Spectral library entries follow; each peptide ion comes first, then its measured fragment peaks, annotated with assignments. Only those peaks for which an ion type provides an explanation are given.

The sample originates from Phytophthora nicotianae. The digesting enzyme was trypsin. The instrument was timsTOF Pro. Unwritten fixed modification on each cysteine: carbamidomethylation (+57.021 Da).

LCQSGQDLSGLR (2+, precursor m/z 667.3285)
274.121 7 b2+
432.262 7 y4+
545.350 10 y5+
602.268 6 y11-NH3++
658.322 11 p-H2O++
660.368 25 y6+
674.290 6 b6+
789.326 6 b7+
845.452 41 y8+
914.464 10 y9-H2O+
932.484 100 y9+
1042.545 10 y10-H2O+
1043.517 22 y10-NH3+
1060.543 93 y10+
1220.574 42 y11+
P(correct): 0.99

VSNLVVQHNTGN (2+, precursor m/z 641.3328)
283.139 9 b3-H2O+
301.156 6 b3+
386.244 3 a4+
397.215 4 b4-NH3+
414.238 14 b4+
591.797 4 y11++
612.379 15 b6+
632.335 5 p-H2O++
652.289 9 y6-H2O+
653.266 20 y6-NH3+
670.289 36 y6+
752.341 10 y7-NH3+
769.361 100 y7+
868.432 78 y8+
963.506 7 y9-H2O+
981.510 16 y9+
991.529 4 b9+
1077.559 4 y10-H2O+
1092.585 14 b10+
1095.556 15 y10+
1132.586 6 b11-NH3+
1182.594 14 y11+
P(correct): 0.99

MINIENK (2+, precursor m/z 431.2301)
217.141 6 a2+
243.142 2 y4-H2O++
261.159 3 y2+
359.178 2 b3+
372.194 6 y3-H2O+
390.199 9 y3+
470.262 1 int(INIE)
503.284 12 y4+
583.288 3 b5-H2O+
599.318 1 y5-H2O+
600.305 16 y5-NH3+
617.328 100 y5+
713.391 9 y6-NH3+
730.412 54 y6+
P(correct): 0.99